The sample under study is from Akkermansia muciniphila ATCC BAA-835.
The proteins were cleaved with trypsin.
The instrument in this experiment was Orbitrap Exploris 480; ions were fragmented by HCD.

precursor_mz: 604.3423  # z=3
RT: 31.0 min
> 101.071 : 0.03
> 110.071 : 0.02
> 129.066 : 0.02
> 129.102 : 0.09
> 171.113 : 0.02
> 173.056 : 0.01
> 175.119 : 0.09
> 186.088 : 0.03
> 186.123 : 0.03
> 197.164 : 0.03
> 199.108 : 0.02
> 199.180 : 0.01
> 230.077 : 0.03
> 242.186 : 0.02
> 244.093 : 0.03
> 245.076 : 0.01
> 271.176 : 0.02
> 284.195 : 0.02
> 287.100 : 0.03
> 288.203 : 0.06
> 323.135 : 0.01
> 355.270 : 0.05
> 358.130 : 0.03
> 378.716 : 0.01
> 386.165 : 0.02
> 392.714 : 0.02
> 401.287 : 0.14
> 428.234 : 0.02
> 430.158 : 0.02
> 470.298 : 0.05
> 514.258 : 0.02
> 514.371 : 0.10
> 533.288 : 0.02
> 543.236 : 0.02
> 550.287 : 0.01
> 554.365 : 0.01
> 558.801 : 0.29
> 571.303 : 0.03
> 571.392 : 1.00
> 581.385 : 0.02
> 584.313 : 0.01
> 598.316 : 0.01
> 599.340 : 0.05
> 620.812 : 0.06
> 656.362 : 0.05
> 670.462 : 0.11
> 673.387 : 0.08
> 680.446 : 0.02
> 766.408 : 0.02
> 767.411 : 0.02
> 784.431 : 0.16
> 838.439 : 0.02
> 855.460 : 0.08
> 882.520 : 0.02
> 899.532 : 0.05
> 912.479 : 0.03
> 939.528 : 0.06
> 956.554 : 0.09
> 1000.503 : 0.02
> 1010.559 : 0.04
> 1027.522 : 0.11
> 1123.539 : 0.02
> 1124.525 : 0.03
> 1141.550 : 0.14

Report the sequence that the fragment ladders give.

From precursor m/z 604.3423 and charge 3+, the neutral mass comes to 1810.005 Da.

y ions, from the C-terminus, starting at water plus a proton (19.018):
y1 175.119: +156.101 = R
y2 288.203: +113.084 = L/I
y3 401.287: +113.084 = L/I
y4 514.371: +113.084 = L/I
y5 571.392: +57.021 = G
y6 670.462: +99.070 = V
y8 899.532: +229.070 = maybe D + N; order not shown
y9 956.554: +57.022 = G
MH+ minus the last y ion: 854.46 = a gap, not read here

The b series goes from the N-terminus, and its starting value is a proton (1.007):
b2 242.186: +241.179 = maybe K + L/I; order not shown
b3 355.270: +113.084 = L/I
b4 470.298: +115.028 = D
b5 599.340: +129.042 = E
b6 656.362: +57.022 = G
b8 855.460: +199.098 = maybe A + Q; order not shown
b9 912.479: +57.019 = G
b11 1141.550: +229.071 = maybe D + N; order not shown

So far the sequence reads {241.179}LDEG{199.098}G{229.071}VGLLLR, with masses in place of the unread parts. Each L may be isoleucine.

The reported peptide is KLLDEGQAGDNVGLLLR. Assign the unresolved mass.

KL accounts for the 241.179 gap (calc. 241.179).
QA accounts for the 199.098 gap (calc. 199.096).
DN accounts for the 229.071 gap (calc. 229.070).
The whole peptide comes to 1809.995 Da, against 1810.005 measured.

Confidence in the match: 0.99
Labelled peaks:
571.392,y(5)
1141.550,b(11)
401.287,y(3)
670.462,y(6)
514.371,y(4)
956.554,y(9)
175.119,y(1)
855.460,b(8)
939.528,y(9)-NH3
620.812,b(12)^2
288.203,y(2)
656.362,b(6)
599.340,b(5)
355.270,b(3)
470.298,b(4)
899.532,y(8)
1010.559,y(10)-NH3
287.100,internal GDN
912.479,b(9)
101.071,imm Q
186.088,internal GQ
244.093,internal AGD
1124.525,b(11)-NH3
230.077,internal DN
129.066,internal AG
271.176,y(2)-NH3
284.195,internal GLL
514.258,b(10)^2
428.234,b(8)^2
171.113,internal GL
430.158,internal DEGQ
392.714,b(7)^2
242.186,b(2)
1123.539,b(11)-H2O
386.165,internal EGQA
766.408,b(7)-H2O
838.439,b(8)-NH3
173.056,internal GD
245.076,internal DE
554.365,y(5)-NH3